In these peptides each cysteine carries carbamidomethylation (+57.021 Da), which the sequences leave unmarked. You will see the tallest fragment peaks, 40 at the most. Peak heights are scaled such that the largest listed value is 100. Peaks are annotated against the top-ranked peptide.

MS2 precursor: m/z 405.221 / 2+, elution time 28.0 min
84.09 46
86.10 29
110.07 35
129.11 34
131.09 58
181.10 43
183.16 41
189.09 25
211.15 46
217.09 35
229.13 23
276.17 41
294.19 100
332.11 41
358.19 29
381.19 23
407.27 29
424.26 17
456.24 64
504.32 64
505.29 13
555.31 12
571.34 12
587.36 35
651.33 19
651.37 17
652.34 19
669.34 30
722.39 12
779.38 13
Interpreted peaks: 294.19 y2, 407.27 y3, 504.32 y4, 722.39 y6, 587.36 y5-CH4SO
Assignment: SAM[Oxidation]PIFK
Probability: 0.99
Modified residues: oxidation on M3; Formula: C37H60N8O10S; Theoretical neutral mass: 808.4153 Da; Bonds covered: 4 of 6; Residues the ladder does not order: A2-M3, F6-K7

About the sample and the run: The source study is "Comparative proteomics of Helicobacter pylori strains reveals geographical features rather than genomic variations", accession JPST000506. Proteins were proteolysed with trypsin.